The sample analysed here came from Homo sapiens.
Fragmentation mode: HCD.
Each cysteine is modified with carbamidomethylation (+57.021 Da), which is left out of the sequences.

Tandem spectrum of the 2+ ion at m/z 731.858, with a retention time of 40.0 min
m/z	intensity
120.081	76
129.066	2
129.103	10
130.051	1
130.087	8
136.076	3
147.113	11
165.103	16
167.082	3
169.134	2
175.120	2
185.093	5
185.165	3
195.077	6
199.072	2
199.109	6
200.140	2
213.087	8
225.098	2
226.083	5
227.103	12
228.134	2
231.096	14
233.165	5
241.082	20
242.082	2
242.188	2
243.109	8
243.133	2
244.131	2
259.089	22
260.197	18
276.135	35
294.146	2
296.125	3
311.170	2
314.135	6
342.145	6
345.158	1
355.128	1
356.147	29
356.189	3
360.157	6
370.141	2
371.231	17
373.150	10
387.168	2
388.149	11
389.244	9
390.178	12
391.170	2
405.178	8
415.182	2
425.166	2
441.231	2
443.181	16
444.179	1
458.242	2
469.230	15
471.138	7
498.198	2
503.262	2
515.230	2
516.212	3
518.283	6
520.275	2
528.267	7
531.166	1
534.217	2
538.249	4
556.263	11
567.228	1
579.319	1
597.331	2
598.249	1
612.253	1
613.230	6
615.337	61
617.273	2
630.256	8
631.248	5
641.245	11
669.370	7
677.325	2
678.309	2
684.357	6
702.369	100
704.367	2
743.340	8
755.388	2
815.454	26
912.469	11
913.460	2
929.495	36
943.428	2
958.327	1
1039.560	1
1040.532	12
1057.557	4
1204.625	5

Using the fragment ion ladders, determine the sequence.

Precursor m/z = 731.858, charge = 2+, neutral mass = 1461.701 Da.

Take water plus a proton (19.018) as the start and read the y series from the C-terminus:
y1 147.113: +128.095 = K
y2 260.197: +113.084 = L/I
y3 389.244: +129.047 = E
y4 518.283: +129.039 = E
y5 615.337: +97.054 = P
y6 702.369: +87.032 = S
y7 815.454: +113.085 = L/I
y8 929.495: +114.041 = N
y9 1057.557: +128.062 = Q
y10 1204.625: +147.068 = F
From the last y ion to the whole peptide (MH+): 258.08 = maybe E + E

These singly charged ions give only part of the sequence: <258.08>FQNLSPEELK. Leu and Ile weigh the same, so both are written L.

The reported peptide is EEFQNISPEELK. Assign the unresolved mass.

258.08 = EE (calculated 258.085)
Total: 1461.699 Da calculated, 1461.701 Da from the precursor.

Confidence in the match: 99%
What each peak is: 702.369 -> y6; 120.081 -> imm F; 615.337 -> y5; 929.495 -> y8; 276.135 -> internal FQ; 356.147 -> internal PEE; 815.454 -> y7; 241.082 -> b2-H2O; 260.197 -> y2; 371.231 -> y3-H2O; 443.181 -> internal SPEE; 469.230 -> internal PEEL; 231.096 -> a2; 227.103 -> internal PE; 390.178 -> internal FQN; 1040.532 -> y9-NH3; 912.469 -> y8-NH3; 388.149 -> b3-H2O; 147.113 -> y1; 129.103 -> y1-H2O; 389.244 -> y3; 405.178 -> internal EFQ; 630.256 -> b5-H2O; 130.087 -> y1-NH3; 243.109 -> internal QN; 743.340 -> b6-H2O; 684.357 -> y6-H2O; 518.283 -> y4; 314.135 -> internal SPE; 199.109 -> internal PE-CO; 1204.625 -> y10; 185.093 -> internal SP; 1057.557 -> y9; 296.125 -> internal SPE-H2O; 167.082 -> internal SP-H2O; 516.212 -> b4-H2O; 387.168 -> internal EFQ-H2O; 520.275 -> y9-H2O++; 534.217 -> b4; 228.134 -> internal NI; 243.133 -> internal EL; 200.140 -> internal NI-CO; 503.262 -> internal FQNI; 597.331 -> y5-H2O; 242.188 -> y2-H2O